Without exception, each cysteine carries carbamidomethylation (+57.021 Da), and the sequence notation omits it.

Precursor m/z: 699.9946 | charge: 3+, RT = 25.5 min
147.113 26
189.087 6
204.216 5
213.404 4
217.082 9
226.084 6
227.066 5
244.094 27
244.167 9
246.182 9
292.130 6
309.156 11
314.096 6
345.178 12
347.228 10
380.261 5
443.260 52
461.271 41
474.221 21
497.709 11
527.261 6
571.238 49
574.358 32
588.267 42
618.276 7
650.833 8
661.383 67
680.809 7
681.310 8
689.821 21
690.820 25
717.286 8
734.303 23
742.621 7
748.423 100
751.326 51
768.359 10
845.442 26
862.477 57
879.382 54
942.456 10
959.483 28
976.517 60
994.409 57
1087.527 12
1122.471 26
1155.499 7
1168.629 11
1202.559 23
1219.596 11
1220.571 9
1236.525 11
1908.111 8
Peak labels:
147.113: y1 +K
246.182: y2 +V
347.228: y3 +T
461.271: y4 +N
574.358: y5 +I
661.383: y6 +S
748.423: y7 +S
862.477: y8 +N
976.517: y9 +N
1219.596: y11 +DQ
345.178: b3 +KSE
474.221: b4 +E
588.267: b5 +N
751.326: b6 +Y
879.382: b7 +Q
994.409: b8 +D
497.709: b8++
1122.471: b9 +Q
1236.525: b10 +N
443.260: y4-H2O
845.442: y8-NH3
959.483: y9-NH3
1087.527: y10-NH3
1202.559: y11-NH3
571.238: b5-NH3
734.303: b6-NH3
189.087: int(SE-CO)
217.082: int(SE)
226.084: int(EN-H2O)
244.094: int(EN)
292.130: int(YQ)
Call: KSEENYQDQNNSSINTVK, 99%
Modified residues: none
Chemical formula: C85H136N26O36
Cleavages seen: 15 of 17
From protein: CASP8-associated protein 2 (CASP8AP2, Q9UKL3)
Protein's organism: Homo sapiens
Order not fixed by the main ion series: K1-E3

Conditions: The sample originates from Homo sapiens. Sample details: strain: U2OS; treatment: untreated; time: 0 h; extract: His10-SUMO-2 conjugate purification (denaturing). For digestion, trypsin was used. Acquired with HCD fragmentation.